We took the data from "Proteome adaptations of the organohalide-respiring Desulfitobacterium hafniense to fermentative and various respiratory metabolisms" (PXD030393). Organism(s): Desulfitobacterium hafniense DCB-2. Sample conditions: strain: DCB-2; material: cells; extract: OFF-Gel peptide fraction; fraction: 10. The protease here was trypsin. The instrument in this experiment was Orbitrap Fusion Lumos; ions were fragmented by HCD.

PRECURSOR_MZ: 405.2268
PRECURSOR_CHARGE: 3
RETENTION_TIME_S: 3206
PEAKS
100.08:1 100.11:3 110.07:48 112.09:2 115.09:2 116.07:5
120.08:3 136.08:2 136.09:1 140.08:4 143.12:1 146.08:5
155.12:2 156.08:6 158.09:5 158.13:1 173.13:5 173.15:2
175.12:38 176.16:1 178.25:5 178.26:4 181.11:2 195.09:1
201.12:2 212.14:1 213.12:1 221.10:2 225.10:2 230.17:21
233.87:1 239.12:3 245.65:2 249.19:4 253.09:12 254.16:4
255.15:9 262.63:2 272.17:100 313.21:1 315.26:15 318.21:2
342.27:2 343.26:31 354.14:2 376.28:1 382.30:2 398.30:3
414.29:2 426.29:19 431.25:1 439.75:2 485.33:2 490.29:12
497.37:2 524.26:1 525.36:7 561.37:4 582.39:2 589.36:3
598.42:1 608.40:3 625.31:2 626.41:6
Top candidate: (+229.16)-IM(+15.99)VTHDPR, 0.99
Elemental formula: C49[13C]4H89N14[15N]O15S
Monoisotopic mass: 1212.6488 Da
Bond coverage: 6 of 7
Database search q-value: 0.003
Species: Desulfitobacterium hafniense
Precursor neutral mass: 1212.659 Da
Peaks accounted for:
272.17 y2
110.07 H immonium
175.12 y1
343.26 b1
230.17 cleaved tag
426.29 b2-CH4SO
315.26 a1
490.29 b2
253.09 int(HD)
255.15 y2-NH3
525.36 b3-CH4SO
626.41 b4-CH4SO
158.09 y1-NH3
173.13 int(VT-CO)
254.16 y2-H2O
561.37 a3
239.12 int(TH)
589.36 b3
354.14 int(THD)
262.63 y4++
112.09 R-NH3 immonium
225.10 int(HD-CO)
625.31 y5
201.12 int(VT)
221.10 int(TH-H2O)
524.26 y4